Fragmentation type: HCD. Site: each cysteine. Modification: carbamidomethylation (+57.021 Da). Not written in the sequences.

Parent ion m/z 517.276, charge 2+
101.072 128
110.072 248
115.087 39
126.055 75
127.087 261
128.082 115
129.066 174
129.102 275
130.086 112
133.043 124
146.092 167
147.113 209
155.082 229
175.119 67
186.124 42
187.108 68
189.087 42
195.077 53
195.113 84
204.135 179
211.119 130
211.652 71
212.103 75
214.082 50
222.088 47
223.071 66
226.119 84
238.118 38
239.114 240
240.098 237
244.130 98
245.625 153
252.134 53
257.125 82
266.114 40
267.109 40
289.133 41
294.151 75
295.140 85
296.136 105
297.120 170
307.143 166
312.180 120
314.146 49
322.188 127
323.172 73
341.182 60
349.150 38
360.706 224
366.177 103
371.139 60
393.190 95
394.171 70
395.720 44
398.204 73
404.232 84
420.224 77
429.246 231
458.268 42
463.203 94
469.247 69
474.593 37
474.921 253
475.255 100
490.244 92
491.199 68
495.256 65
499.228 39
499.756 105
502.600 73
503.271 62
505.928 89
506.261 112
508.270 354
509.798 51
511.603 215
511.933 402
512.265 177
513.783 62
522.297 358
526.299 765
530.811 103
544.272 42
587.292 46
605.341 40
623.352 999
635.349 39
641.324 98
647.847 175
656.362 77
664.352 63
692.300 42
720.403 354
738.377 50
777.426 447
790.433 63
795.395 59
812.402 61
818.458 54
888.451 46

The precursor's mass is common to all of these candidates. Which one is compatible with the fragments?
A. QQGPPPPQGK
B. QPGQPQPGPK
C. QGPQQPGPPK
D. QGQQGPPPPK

A - QQGPPPPQGK. Tally of matched b and y ions: 11 for A, 5 for B, 3 for C and 5 for D.

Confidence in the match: 0.99
Peak annotations: y(6) 623.352; y(5) 526.299; y(8) 777.426; y(7) 720.403; parent-H2O^2 508.270; y(1)-H2O 129.102; internal-GP-CO 127.087; b(2)-H2O 239.114; b(2)-NH3 240.098; y(4) 429.246; internal-GP 155.082; y(7)^2 360.706; y(1) 147.113; y(2) 204.135; b(3)-NH3 297.120; a(1) 101.072; y(6)^2 312.180; y(1)-NH3 130.086; b(3)-H2O 296.136; b(4)-H2O 393.190; b(5)-H2O 490.244; internal-PQ 226.119; internal-PP 195.113; b(2) 257.125; internal-PPPQ 420.224; internal-PPQ 323.172; b(4)-NH3 394.171; y(2)-NH3 187.108; b(8)-H2O 812.402; internal-GPP 252.134; b(3) 314.146; y(9)-NH3 888.451; b(6)-H2O 587.292; y(2)-H2O 186.124